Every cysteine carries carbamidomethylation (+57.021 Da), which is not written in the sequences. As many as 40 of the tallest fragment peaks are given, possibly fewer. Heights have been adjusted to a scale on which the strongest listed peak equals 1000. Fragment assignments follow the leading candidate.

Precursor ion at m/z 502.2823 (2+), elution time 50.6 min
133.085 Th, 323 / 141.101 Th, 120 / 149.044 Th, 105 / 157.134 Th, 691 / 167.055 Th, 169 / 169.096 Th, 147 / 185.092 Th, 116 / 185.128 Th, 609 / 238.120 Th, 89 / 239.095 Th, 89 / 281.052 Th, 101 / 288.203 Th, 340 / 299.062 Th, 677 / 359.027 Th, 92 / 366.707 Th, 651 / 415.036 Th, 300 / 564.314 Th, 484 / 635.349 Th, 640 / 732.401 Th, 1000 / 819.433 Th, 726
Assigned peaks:
- y2, 288.203
- y4, 564.314
- y5, 635.349
- y6, 732.401
- y6^2+, 366.707
- y7, 819.433
- b2, 185.128
- a2, 157.134
- internal PA-CO, 141.101
- internal PA, 169.096
- internal SP, 185.092
Call: ALSPAFELR, probability 0.99
Mods: none
Explained intensity: 74%
Cleavages seen: 5 of 8
Residues whose order the peaks leave open: A1-L2, F6-E7, L8-R9

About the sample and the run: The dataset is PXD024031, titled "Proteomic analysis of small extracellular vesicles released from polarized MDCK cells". Organism of origin: Canis lupus familiaris. Conditions of this sample: strain: MDCK; material: small extracellular vesicles (100,000 g pellet) from conditioned medium; medium: culture medium without fetal bovine serum. The sample was digested using trypsin. What were the spectra measured on? Q Exactive.